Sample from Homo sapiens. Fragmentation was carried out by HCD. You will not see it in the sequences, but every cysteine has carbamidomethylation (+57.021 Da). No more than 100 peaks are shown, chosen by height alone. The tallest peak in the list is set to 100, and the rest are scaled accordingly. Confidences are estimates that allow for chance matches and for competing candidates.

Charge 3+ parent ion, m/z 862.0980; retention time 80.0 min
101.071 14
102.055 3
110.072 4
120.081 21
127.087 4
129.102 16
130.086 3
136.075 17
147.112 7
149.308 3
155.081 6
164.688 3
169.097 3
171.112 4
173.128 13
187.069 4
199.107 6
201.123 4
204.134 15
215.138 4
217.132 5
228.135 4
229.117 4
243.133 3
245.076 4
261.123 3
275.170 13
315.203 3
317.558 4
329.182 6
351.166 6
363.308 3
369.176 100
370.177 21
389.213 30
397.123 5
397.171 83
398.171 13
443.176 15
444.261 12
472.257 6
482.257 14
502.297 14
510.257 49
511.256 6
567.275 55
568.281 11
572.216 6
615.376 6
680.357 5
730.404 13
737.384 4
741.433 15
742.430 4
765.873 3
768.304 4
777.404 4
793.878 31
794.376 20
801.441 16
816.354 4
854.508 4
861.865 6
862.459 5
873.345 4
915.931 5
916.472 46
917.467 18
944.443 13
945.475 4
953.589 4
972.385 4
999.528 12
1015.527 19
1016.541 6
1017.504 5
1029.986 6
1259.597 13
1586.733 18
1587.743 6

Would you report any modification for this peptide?
None to report.

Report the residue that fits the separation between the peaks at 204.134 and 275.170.
The peaks are 71.036 apart, matching alanine (A) with residue mass 71.037.

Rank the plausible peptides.
ENGILGLGPFPTEDEVDADLINAGK
Chance of being right: 0.98
Next best: -

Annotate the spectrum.
a1 (102.055), imm F (120.081), int. GP-CO (127.087), y1-H2O (129.102), y1-NH3 (130.086), y1 (147.112), int. GP (155.081), int. GI (171.112), int. DA (187.069), int. PT (199.107), int. EV-CO (201.123), y2 (204.134), int. EV (229.117), int. ED (245.076), y3 (275.170), y4 (389.213), b4-NH3 (397.171), b4-NH3 iso1 (398.171), int. PTED (443.176), y5 (502.297), b5-NH3 (510.257), b5-NH3 iso1 (511.256), b6-NH3 (567.275), b6-NH3 iso1 (568.281), int. PTEDE (572.216), y6 (615.376), b7-NH3 (680.357), y7 (730.404), b8-NH3 (737.384), y15^2 (793.878), y15^2 iso1 (794.376), y8 (801.441), y17^2 (915.931), y9 (916.472), y9 iso1 (917.467), y18^2 (944.443), y10 (1015.527), y12 (1259.597), y15 (1586.733), y15 iso1 (1587.743)

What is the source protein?
Succinyl-CoA:3-ketoacid coenzyme A transferase 2, mitochondrial (OXCT2, Q9BYC2), residues 341 to 365.

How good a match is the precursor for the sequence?
Error +0.7 ppm vs. calculated m/z 862.0974.